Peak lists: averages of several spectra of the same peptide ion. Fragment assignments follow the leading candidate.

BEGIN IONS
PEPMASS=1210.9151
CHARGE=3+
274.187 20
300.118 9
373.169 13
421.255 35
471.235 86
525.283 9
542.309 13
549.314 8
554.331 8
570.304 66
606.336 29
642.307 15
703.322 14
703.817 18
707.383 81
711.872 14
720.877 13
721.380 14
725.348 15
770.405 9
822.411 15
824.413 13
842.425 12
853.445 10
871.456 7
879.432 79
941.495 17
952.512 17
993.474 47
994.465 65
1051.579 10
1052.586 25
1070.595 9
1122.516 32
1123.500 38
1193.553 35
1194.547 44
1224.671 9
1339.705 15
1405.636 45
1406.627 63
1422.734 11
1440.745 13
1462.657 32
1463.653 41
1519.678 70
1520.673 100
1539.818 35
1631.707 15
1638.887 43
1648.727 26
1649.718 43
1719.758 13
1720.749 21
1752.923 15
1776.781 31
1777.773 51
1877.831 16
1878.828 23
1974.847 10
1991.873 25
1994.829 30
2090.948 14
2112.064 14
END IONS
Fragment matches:
ion	m/z
y2	274.187
y3	421.255
y4	549.314
y5	606.336
y6	707.383
y7	822.411
y8	879.432
y9	994.465
y10	1123.500
y11	1194.547
y13	1406.627
y13++	703.817
y14	1463.653
y15	1520.673
y16	1649.718
y17	1720.749
y18	1777.773
y19	1878.828
b4	471.235
b5	570.304
b10	1052.586
b12	1224.671
b13	1339.705
b14	1440.745
b14++	720.877
b15	1539.818
b15++	770.405
b16	1638.887
b17	1752.923
y16-H2O	1631.707
y20-H2O	1974.847
b14-H2O	1422.734
b14-H2O++	711.872
a5	542.309
b14++ M+1	721.380
Assignment: GWQVVKPGTVATDTVVNTGAEGGPDAEN(+0.98)GDTGQFVR (75%); else GWQVVKPGTVATDTVVN(+0.98)TGAEGGPDAENGDTGQFVR (20%)
Protein match: Antigen 43 (flu, P39180)
Organism: Escherichia coli

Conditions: Sampled organism(s): Escherichia coli. The fragments were produced by HCD.